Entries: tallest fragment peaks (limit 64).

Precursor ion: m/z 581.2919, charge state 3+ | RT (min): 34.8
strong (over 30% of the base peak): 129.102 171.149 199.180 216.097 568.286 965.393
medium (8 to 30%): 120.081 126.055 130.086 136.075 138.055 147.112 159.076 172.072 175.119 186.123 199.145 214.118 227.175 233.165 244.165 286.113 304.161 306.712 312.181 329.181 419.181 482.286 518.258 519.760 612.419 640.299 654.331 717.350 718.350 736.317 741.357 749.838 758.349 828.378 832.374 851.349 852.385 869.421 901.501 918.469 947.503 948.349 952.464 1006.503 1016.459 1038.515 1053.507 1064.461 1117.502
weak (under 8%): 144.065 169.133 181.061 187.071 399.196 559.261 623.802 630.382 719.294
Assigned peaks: 175.119: y1 | 312.181: y2 | 482.286: y4 | 654.331: y6 | 741.357: y7 | 869.421: y8 | 1016.459: y9 | 1117.502: y10 | 559.261: y10++ | 758.349: y14++ | 227.175: b2 | 852.385: y8-NH3 | 952.464: y9-CH4SO | 1053.507: y10-CH4SO | 749.838: y14-NH3++ | 199.180: a2 | 286.113: internal NGN | 329.181: internal NLT | 399.196: internal INGN
Sequence: LINGNLTM[Oxidation]QSGDGIHR
Assignment confidence: confident, 99%
Modifications: oxidation on M8; Explained intensity: 29%; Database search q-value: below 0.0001; Neutral mass: 1740.854 Da

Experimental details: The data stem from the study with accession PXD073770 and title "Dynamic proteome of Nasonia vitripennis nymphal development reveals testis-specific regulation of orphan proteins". The biological material was derived from Nasonia vitripennis. The protein sample was treated with trypsin for digestion. The data come from Q Exactive HF.